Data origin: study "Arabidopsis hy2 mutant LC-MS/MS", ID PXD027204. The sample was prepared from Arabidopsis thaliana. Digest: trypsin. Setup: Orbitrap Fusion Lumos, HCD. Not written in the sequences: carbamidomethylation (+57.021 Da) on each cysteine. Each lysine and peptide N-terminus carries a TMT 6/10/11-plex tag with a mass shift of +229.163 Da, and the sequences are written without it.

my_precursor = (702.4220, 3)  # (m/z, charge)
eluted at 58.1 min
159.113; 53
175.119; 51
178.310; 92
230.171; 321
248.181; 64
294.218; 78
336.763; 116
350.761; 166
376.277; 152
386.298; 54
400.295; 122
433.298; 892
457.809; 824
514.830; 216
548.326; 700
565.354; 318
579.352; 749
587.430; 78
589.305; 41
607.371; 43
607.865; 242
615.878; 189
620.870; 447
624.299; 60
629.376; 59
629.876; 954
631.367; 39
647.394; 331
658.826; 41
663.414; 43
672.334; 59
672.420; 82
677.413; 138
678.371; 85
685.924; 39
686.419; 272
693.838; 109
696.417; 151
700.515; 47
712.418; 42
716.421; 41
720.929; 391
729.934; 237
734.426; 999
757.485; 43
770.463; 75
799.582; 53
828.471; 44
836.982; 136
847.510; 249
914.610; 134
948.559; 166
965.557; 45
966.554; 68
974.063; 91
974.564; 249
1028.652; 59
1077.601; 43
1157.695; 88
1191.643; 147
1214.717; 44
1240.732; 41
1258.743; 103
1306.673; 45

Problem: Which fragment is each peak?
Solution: y5 (734.43); b7++ (629.88); y2 (433.30); b4++ (457.81); b6++ (579.35); y3 (548.33); b7-H2O++ (620.87); b9-H2O++ (720.93); y4 (647.39); tag ion (230.17); b8++ (686.42); y6 (847.51); b9++ (729.93); b5++ (514.83); y7 (948.56); b2++ (350.76); y1 (376.28); parent-H2O+++ (696.42); y9 (1191.64); b8-H2O++ (677.41); b11++ (836.98); b4 (914.61); b3++ (400.30); b7 (1258.74); b6 (1157.70); b1++ (294.22); b1 (587.43); b10-H2O++ (770.46); b5 (1028.65); b3 (799.58); b2 (700.52); y10 (1306.67); b11-NH3++ (828.47); y8 (1077.60); b7-H2O (1240.73); y5-H2O (716.42)

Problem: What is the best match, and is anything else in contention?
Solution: KIVDNETISVDGK
Chance of being right: 0.99

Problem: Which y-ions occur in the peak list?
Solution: y1, y2, y3, y4, y5, y6, y7, y8, y9 and y10.

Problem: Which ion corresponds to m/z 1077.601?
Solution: That's y8 at m/z 1077.601, in other words the last 8 residues (ETISVDGK), charge 1+.